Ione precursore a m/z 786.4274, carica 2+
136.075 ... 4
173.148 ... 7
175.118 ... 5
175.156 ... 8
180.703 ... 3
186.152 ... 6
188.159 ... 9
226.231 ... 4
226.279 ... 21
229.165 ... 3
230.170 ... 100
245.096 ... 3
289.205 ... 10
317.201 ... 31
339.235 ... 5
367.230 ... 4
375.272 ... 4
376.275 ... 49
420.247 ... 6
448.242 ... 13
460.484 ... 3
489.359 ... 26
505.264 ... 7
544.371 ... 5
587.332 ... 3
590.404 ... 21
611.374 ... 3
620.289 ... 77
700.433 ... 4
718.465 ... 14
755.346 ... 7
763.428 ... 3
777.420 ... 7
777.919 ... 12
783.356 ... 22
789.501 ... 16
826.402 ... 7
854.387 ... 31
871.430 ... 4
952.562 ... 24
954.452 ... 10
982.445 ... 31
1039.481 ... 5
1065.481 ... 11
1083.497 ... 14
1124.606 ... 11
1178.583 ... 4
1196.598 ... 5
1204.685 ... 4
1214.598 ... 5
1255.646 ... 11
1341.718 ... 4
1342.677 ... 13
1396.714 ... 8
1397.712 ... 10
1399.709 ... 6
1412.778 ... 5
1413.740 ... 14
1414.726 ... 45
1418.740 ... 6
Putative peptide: [+229.1629]-SMGDYAQTLK[+229.1629]
Confidence: confident
Mods: a TMT 6/10/11-plex tag on the N-terminus and a TMT 6/10/11-plex tag on K10
Share of listed intensity explained: 68%
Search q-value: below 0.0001
Protein: Transmembrane protein 209 (TMEM209, Q96SK2)
Residues: 278-287
Taxon: Homo sapiens
Observed mass: 1570.840 Da
Order taken from the database: none
Interpreted peaks:
  136.075 imm(Y)
  230.170 intact tag
  289.205 a1
  317.201 b1
  376.275 y1
  420.247 a2
  448.242 b2
  489.359 y2
  505.264 b3
  590.404 y3
  620.289 b4
  718.465 y4
  777.420 precursor-H2O(2+)
  777.919 precursor-NH3(2+)
  783.356 b5
  789.501 y5
  854.387 b6
  952.562 y6
  954.452 a7
  982.445 b7
  1065.481 b8-H2O
  1083.497 b8
  1124.606 y8
  1255.646 y9

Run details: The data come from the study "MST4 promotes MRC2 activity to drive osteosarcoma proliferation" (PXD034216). Material from Homo sapiens was analysed. Peptides were generated by digestion with trypsin. Acquisition details: instrument Orbitrap Fusion, fragmentation HCD.